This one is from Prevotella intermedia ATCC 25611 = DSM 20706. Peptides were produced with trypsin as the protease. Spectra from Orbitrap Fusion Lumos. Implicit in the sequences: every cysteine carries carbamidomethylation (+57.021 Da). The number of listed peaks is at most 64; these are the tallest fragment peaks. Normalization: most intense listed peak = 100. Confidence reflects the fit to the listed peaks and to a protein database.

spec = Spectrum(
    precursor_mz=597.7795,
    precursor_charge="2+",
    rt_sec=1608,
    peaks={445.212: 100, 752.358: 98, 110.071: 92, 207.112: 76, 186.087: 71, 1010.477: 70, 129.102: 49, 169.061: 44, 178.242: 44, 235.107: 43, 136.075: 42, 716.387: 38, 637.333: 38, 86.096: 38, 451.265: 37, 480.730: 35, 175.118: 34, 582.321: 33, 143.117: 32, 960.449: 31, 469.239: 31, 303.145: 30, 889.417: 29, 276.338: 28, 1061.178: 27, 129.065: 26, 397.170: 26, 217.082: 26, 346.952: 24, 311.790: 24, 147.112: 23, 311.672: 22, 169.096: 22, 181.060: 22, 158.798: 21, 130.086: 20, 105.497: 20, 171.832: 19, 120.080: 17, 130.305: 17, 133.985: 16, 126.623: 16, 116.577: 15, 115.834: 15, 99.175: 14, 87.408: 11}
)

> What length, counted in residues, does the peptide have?
Residue count: 10.

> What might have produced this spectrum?
1. SFAHDADLYR | high, 99%

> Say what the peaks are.
86.096 [immonium L/I], 110.071 [immonium H], 120.080 [immonium F], 136.075 [immonium Y], 175.118 [y1], 207.112 [a2], 235.107 [b2], 445.212 [y7^2], 451.265 [y3], 480.730 [y8^2], 637.333 [y5], 752.358 [y6], 889.417 [y7], 960.449 [y8]

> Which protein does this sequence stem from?
Dihydrolipoyl dehydrogenase (lpdA, A0A2D3N8D9), residues 51 to 60 (not unique: other genes encoding it, 2).

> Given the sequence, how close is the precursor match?
The m/z calculates to 597.7805, so the error is -1.7 ppm.

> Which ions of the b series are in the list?
b2.